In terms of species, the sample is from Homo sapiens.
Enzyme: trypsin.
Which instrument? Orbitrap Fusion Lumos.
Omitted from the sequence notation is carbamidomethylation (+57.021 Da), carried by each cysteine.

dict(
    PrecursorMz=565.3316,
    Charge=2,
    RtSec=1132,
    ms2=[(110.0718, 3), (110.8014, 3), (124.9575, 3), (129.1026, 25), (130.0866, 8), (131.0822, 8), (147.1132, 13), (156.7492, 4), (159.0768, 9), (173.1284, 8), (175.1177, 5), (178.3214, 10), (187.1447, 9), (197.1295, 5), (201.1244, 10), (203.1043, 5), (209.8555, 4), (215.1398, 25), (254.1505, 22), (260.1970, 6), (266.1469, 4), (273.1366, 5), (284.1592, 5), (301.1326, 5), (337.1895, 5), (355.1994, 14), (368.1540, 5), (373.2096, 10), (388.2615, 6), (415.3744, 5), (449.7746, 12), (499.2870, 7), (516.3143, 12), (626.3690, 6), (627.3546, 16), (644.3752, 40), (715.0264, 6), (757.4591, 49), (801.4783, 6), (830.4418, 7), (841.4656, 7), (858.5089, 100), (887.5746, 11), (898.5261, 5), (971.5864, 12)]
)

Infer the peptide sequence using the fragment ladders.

With m/z 565.3316 and charge 2+, the precursor has a neutral mass of 1128.649 Da.

y ladder, read from the C-terminal end, beginning with water plus a proton (19.018):
y1 147.1132: +128.0954 = K
y2 260.1970: +113.0838 = L/I
y3 388.2615: +128.0645 = Q
y4 516.3143: +128.0528 = Q
y5 644.3752: +128.0609 = Q
y6 757.4591: +113.0839 = L/I
y7 858.5089: +101.0498 = T
y8 971.5864: +113.0775 = L/I
From the last y ion up to MH+: 158.07 = a gap that fits A + S, or G + T (order open)

From the N-terminus, the b series, with one proton (1.007) as its origin:
b2 159.0768: +158.0695 = a gap that fits A + S, or G + T (order open)
b4 373.2096: +214.1328 = a gap that fits L/I + T (order open)

Result: {158.0695}LTLQQQLK, incomplete where a mass is shown. Leu and Ile weigh the same, so both are written L.

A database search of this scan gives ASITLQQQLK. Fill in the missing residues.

158.0695: AS, 158.069 by calculation
Its calculated mass is 1128.650 Da, and the precursor gives 1128.649.

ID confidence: 0.99
Annotation:
858.5089: y7
757.4591: y6
644.3752: y5
129.1026: y1-H2O
215.1398: internal IT
254.1505: b3-H2O
627.3546: y5-NH3
355.1994: b4-H2O
147.1132: y1
516.3143: y4
971.5864: y8
373.2096: b4
201.1244: internal SI
159.0768: b2
187.1447: internal IT-CO
173.1284: internal SI-CO
131.0822: a2
130.0866: y1-NH3
499.2870: y4-NH3
260.1970: y2
388.2615: y3
197.1295: internal IT-H2O